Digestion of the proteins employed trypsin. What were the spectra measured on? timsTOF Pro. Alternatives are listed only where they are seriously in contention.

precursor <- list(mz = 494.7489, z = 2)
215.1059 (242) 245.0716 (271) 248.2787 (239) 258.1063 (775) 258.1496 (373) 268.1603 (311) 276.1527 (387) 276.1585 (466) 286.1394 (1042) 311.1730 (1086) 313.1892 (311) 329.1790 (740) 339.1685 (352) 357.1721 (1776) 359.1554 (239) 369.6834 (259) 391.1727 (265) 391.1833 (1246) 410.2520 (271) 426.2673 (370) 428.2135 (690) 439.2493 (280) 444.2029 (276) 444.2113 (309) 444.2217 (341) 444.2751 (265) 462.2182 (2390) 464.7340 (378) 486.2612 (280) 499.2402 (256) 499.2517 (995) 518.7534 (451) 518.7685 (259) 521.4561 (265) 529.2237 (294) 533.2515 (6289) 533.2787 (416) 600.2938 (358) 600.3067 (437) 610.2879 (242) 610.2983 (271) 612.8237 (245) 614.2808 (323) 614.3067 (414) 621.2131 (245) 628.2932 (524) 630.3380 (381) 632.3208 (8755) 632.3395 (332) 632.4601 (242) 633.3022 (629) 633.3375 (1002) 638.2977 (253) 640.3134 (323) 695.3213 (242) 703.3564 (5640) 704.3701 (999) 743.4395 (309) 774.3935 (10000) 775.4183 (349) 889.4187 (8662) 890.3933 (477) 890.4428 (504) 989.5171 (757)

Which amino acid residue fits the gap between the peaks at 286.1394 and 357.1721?
gap=71.0327; residue=alanine (A); residue mass=71.0371

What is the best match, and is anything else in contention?
VDAAVAADEK
Match probability: 99%

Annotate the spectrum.
774.3935 [y8], 632.3208 [y6], 889.4187 [y9], 533.2515 [y5], 703.3564 [y7], 462.2182 [y4], 357.1721 [b4], 391.1833 [y3], 286.1394 [b3], 258.1063 [int. DAA], 329.1790 [a4], 614.3067 [y6-18], 276.1527 [y2], 339.1685 [b4-18], 444.2113 [y4-18], 695.3213 [b8-18]

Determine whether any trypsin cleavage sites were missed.
None were missed.

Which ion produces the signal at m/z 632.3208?
The peak at m/z 632.3208 is the ion y6, which here means the last 6 residues (VAADEK), charge 1+.

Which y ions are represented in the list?
y2, y3, y4, y5, y6, y7, y8 and y9.

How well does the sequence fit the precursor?
Against the calculated m/z of 494.7509, the error is -4.1 ppm.